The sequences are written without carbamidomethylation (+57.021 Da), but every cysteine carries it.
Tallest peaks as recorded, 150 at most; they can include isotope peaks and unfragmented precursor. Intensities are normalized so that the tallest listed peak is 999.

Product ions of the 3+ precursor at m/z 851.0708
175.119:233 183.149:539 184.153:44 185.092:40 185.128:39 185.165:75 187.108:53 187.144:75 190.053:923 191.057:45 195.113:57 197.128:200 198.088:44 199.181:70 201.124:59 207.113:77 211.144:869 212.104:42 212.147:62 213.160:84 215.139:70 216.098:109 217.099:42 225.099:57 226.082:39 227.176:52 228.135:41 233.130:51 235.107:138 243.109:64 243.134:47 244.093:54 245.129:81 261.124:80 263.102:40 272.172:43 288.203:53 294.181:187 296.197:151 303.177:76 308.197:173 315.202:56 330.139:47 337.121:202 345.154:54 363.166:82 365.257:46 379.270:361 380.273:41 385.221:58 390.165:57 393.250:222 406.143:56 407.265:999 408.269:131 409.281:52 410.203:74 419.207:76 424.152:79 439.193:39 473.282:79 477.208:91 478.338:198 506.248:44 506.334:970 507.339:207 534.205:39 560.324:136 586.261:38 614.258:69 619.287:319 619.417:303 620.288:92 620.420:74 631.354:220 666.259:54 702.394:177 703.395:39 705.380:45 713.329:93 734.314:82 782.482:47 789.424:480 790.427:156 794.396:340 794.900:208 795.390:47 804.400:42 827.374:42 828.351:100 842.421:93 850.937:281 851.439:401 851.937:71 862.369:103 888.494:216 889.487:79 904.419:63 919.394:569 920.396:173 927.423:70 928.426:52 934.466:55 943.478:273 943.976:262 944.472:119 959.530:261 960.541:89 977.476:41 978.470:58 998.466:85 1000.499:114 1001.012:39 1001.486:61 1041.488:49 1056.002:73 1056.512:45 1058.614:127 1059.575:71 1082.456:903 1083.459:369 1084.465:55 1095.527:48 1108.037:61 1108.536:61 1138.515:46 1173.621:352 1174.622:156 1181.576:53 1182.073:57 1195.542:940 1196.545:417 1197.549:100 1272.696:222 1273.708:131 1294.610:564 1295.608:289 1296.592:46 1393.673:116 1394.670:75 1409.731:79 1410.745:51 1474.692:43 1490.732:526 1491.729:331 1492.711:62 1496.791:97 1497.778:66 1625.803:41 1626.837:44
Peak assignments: y1+ (175.119), y2+ (288.203), y4+ (473.282), y5+ (560.324), y6+ (631.354), y7+ (702.394), y8+ (789.424), y9+ (888.494), y10+ (959.530), y11+ (1058.614), y12+ (1173.621), y13+ (1272.696), y14+ (1409.731), y14++ (705.380), y15+ (1496.791), y16+ (1625.803), y18++ (943.478), y19++ (1000.499), y21++ (1108.037), y22++ (1181.576), b1+ (190.053), b2+ (337.121), b3+ (424.152), b5+ (666.259), y3-NH3+ (385.221), y16-H2O++ (804.400), y18-H2O++ (934.466), y20-NH3++ (1056.002), b3-H2O+ (406.143), b4-H2O+ (534.205), internal SQN (330.139), internal FSQ (363.166), internal PYE (390.165), internal SHVD (439.193), internal FSQN (477.208), internal PYESH (614.258), internal PYESHV (713.329), b1+ iso1 (191.057), y7+ iso1 (703.395), y8+ iso1 (790.427), y18++ iso1 (943.976), y18++ iso2 (944.472), y10+ iso1 (960.541), y20-NH3++ iso1 (1056.512), y21++ iso1 (1108.536), y12+ iso1 (1174.622), y22++ iso1 (1182.073), y13+ iso1 (1273.708), y14+ iso1 (1410.745)
Top hit: (+42.01)-M(+15.99)FSQNPYESHVDVAVSAASANLR
Est. probability: 0.99
Alternatives: -
Modifications: acetylation on the N-terminus and oxidation on M1
Mass error: +3.8 ppm
Matched intensity: 28%
Bonds covered: 20 of 22
Protein: VPS37 C-terminal domain-containing protein (vps-37, O44158)
Measured neutral mass: 2550.191 Da
Order not fixed by the main ion series: P6-Y7, A20-N21

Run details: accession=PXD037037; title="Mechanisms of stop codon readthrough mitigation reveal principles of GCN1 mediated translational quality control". Species listed for the study: Caenorhabditis elegans and Homo sapiens. Protein digestion was performed with trypsin. Fragmentation was carried out by HCD, with Q Exactive HF as the instrument.